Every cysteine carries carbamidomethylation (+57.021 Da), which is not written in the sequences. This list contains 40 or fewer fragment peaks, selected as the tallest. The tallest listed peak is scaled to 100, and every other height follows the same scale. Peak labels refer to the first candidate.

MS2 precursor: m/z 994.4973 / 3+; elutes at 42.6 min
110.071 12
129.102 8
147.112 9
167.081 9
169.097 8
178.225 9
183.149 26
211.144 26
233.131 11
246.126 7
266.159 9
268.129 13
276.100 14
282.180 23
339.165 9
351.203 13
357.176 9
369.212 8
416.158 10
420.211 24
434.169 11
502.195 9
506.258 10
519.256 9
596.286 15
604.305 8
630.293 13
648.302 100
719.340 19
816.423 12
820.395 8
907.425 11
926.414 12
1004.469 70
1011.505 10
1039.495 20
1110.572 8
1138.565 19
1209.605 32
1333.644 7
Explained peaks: {"y1 +K": 147.112, "y4 +SGE": 420.211, "y6 +PM": 648.302, "y7 +A": 719.340, "y8 +T": 820.395, "y9 +S": 907.425, "y10 +P": 1004.469, "y13 +TEV": 1333.644, "b2 +HK": 266.159, "b5 +SQD": 596.286, "b8 +CLG": 926.414, "b9 +L": 1039.495, "b10 +V": 1138.565, "b11 +A": 1209.605, "y1-H2O": 129.102, "y6-H2O": 630.293, "b16-NH3++": 816.423, "a9": 1011.505, "a10": 1110.572, "internal AP": 169.097, "internal PL-CO": 183.149, "internal PL": 211.144, "internal MSG": 276.100, "internal APL": 282.180, "internal PSTA": 357.176, "internal PLAS": 369.212, "internal PMSGE": 502.195, "Imm-H": 110.071}
Sequence: HKSQDCLGLVAPLASATEVPSTAPMSGEK 99%
PTMs: only the fixed ones; Calculated monoisotopic mass: 2980.4634 Da; Intensity explained: 82%; Cleavages seen: 14 of 28; Precursor neutral mass: 2980.470 Da; Stretches of unproven order: H1-K2, S3-D5, C6-G8, P12-A16, T17-V19, P24-M25, S26-E28

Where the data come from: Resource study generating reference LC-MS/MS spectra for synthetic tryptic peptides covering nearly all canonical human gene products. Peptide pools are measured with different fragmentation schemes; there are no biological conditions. Recorded for this sample: run type: standard. Fragmentation was done with HCD. Source: synthetic peptides.